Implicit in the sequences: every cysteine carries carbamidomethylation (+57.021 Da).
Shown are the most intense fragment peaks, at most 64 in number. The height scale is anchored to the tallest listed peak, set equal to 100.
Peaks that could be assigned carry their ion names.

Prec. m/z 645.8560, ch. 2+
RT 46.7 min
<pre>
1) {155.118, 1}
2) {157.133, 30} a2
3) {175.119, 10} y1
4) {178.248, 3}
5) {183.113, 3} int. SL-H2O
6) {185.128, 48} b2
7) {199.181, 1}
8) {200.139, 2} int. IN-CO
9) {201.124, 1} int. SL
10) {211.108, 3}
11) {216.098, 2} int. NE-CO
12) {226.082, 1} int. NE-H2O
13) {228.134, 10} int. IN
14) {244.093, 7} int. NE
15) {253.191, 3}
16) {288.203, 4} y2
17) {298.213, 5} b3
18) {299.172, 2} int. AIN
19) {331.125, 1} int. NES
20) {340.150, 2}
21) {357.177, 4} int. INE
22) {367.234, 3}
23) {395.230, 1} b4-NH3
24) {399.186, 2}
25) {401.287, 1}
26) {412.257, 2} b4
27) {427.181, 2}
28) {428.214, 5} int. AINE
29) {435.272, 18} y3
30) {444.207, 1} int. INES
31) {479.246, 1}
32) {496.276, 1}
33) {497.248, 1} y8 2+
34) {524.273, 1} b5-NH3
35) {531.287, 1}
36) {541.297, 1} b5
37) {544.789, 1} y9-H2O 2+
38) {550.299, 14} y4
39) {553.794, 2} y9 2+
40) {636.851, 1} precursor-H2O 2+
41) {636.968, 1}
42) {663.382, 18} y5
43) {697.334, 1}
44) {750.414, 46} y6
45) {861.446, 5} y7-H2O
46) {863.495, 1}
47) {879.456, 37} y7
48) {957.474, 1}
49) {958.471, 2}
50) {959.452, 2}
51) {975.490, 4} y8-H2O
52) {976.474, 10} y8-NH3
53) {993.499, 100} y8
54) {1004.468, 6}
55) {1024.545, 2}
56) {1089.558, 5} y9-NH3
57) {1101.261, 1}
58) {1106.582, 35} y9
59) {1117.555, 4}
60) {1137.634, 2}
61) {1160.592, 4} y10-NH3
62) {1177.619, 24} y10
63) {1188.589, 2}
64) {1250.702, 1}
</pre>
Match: IAINESLDFLR
Est. probability: 99%
Elemental formula: C58H95N15O18
Calculated monoisotopic mass: 1289.6980 Da
Mass error: -0.4 ppm
Share of listed intensity explained: 90%
Backbone bonds with an ion: 10 of 10
Neutral mass: 1289.697 Da
Stretches of unproven order: none

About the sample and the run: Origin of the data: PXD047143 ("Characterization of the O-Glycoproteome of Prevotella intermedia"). The specimen is from Prevotella intermedia ATCC 25611 = DSM 20706. Sample details: strain: ATCC 25611. The sample was digested using trypsin. Instrument used: Orbitrap Fusion Lumos.